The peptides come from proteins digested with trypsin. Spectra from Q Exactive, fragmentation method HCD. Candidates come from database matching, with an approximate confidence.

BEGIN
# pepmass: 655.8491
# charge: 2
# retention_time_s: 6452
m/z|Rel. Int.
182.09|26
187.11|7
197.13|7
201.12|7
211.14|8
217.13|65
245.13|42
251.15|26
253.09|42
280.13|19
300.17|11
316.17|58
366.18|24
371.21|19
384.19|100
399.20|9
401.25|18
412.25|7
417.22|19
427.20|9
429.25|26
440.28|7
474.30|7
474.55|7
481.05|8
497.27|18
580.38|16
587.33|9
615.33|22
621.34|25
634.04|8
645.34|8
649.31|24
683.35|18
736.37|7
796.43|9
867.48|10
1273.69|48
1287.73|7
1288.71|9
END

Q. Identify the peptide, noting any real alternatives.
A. QAPFALWIHDL
Confidence: very high

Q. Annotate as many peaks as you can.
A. 384.19 y3, 497.27 y4, 683.35 y5, 796.43 y6, 867.48 y7, 366.18 y3-H2O, 182.09 b2-H2O, 280.13 b3-NH3, 427.20 b4-NH3, 316.17 APF internal, 371.21 ALW internal, 429.25 PFAL internal, 615.33 PFALW internal

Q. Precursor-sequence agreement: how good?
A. Theory gives m/z 655.8482; the error is then +1.3 ppm.

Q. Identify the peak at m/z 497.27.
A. You are looking at y4 at m/z 497.27, which corresponds to the last 4 residues (IHDL), charge 1+.

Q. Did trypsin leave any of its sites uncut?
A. It has none.